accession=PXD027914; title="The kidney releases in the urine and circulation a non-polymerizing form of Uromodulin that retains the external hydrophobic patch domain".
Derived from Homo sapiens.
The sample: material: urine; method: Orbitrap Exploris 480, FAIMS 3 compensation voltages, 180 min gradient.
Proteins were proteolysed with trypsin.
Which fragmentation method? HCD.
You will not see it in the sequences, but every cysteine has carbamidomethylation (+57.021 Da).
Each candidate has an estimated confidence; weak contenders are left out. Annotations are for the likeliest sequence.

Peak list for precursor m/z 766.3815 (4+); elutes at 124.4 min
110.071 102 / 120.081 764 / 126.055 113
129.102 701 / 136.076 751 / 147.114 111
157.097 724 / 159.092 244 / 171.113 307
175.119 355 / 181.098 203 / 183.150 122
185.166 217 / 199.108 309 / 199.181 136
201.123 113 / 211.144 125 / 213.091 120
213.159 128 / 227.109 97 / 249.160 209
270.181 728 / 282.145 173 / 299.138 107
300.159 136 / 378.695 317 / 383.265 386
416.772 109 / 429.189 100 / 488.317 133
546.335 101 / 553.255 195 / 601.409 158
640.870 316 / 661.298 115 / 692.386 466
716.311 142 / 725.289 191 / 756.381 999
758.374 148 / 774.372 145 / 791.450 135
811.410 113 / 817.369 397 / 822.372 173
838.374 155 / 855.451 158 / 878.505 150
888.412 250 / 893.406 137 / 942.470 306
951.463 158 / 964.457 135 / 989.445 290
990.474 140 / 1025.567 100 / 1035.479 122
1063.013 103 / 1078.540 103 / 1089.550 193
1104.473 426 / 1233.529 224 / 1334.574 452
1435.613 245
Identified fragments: y1 +R (175.119), y6 (756.381), y6²⁺ (378.695), y7 +V (855.451), y9 +FS (1089.550), b1 +[Carbamyl]-I (157.097), b2 +I (270.181), b3 +L (383.265), y6-CH4SO (692.386), y7-CH4SO (791.450), a1 (129.102), imm H (110.071), imm F (120.081), imm Y (136.076)
Assignment: [Carbamyl]-IILYYTEPGSHVSQEAAAFSVPVM[Oxidation]THR
Estimated confidence: tentative, 40%
Observed mass: 3061.497 Da